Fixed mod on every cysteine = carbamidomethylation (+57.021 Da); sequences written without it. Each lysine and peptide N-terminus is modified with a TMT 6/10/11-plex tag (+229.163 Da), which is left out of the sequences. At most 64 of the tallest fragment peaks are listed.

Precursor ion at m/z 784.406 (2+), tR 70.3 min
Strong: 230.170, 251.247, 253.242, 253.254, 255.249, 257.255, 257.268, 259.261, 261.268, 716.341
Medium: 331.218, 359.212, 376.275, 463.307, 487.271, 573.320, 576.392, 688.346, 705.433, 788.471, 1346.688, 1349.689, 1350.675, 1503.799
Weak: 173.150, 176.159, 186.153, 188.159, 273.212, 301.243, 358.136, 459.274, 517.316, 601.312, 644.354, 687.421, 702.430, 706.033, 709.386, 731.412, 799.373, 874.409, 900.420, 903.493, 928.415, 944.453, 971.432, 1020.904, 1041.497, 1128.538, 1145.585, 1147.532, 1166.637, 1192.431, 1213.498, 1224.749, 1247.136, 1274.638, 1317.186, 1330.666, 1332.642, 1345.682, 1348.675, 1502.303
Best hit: EQNDM[+15.9949]ELSK
Assignment confidence: very high, 99%
Elemental formula: C59[13C]8H112N14[15N]2O24S | Monoisotopic mass: 1566.7965 Da | Explained intensity: 31% | Cleavages seen: 8 of 8 | Protein's organism: Mytilus galloprovincialis | Precursor neutral mass: 1566.797 Da | Order not fixed by the main ion series: none
Fragment assignments: whole tag at 230.170 | a1+ at 331.218 | b1+ at 359.212 | y1+ at 376.275 | a2+ at 459.274 | y2+ at 463.307 | b2+ at 487.271 | a3+ at 573.320 | y3+ at 576.392 | b3+ at 601.312 | y4-H2O+ at 687.421 | a4+ at 688.346 | y4+ at 705.433 | b4+ at 716.341 | y5-CH4SO+ at 788.471 | b5-CH4SO+ at 799.373 | y6-CH4SO+ at 903.493 | b6-CH4SO+ at 928.415 | b7-CH4SO+ at 1041.497 | b8-CH4SO+ at 1128.538

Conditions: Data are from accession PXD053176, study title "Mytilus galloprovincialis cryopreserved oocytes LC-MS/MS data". Origin (species): Mytilus galloprovincialis. Peptides were produced with trypsin as the protease. Spectra from LTQ Orbitrap Elite.